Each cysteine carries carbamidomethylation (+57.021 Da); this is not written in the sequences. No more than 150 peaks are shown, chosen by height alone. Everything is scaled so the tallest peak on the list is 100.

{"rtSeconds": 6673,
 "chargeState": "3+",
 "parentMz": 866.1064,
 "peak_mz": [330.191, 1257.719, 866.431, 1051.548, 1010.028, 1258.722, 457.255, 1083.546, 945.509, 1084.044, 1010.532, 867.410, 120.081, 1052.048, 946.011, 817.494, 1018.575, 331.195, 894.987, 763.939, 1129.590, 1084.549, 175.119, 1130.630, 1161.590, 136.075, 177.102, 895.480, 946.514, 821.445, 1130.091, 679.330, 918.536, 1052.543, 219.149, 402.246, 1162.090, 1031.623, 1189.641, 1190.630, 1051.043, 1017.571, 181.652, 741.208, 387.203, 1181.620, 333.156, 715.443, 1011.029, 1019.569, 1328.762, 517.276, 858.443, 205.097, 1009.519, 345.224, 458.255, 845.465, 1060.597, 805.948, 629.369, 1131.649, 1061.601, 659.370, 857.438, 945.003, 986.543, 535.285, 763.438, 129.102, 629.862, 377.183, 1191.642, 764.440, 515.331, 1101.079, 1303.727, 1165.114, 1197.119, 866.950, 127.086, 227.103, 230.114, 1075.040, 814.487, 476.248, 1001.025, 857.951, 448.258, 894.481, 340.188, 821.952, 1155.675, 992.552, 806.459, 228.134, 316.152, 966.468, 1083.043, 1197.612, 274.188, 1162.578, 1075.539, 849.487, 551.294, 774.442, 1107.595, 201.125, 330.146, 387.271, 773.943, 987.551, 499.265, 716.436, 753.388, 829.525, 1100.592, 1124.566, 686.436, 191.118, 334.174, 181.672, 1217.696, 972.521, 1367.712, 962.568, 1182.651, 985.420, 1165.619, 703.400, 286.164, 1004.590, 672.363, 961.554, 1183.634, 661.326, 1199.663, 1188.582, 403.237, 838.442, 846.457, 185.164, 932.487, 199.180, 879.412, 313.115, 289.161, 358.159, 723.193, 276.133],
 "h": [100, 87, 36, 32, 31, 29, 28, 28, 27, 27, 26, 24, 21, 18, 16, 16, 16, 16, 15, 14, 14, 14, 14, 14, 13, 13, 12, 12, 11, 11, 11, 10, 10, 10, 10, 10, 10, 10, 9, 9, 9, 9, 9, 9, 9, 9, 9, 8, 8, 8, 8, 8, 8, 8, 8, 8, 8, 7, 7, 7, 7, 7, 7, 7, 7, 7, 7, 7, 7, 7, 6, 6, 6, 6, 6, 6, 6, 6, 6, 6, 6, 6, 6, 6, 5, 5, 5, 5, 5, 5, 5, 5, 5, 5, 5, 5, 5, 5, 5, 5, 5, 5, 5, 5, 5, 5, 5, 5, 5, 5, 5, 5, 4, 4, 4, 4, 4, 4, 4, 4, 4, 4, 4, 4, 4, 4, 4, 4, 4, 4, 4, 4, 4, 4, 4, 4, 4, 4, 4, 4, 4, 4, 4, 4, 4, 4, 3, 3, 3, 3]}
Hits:
- GFAGVM[+15.9949]ETFDNTRPIVAAMAVGIGR, probability 0.90
Theoretical neutral mass: 2595.2938 Da
Explained intensity: 9%
Cleavages seen: 12 of 24
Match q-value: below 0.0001
From protein: Probable acyl-CoA dehydrogenase FadE23 (fadE23, P95186)
Protein's organism: Mycobacterium tuberculosis
Precursor neutral mass: 2595.297 Da
Peaks accounted for: 175.119 (y1), 345.224 (y3), 402.246 (y4), 845.465 (y9), 763.438 (y15^2), 894.481 (y17^2), 945.003 (y18^2), 1009.519 (y19^2), 1083.043 (y20^2), 205.097 (b2), 276.133 (b3), 333.156 (b4), 1051.043 (y20-CH4SO^2), 177.102 (a2), 120.081 (F immonium)
Likely interfering peptide: FVSAAPEITPFALTLR (2+), giving 334.174 (b3), 476.248 (b5), 817.494 (y7), 918.536 (y8), 1031.623 (y9), 1257.719 (y11), 1328.762 (y12)

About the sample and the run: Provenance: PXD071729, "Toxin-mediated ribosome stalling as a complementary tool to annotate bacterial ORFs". Sample from Mycobacterium tuberculosis H37Rv. Proteolysis was carried out with trypsin. MS used: Orbitrap Eclipse.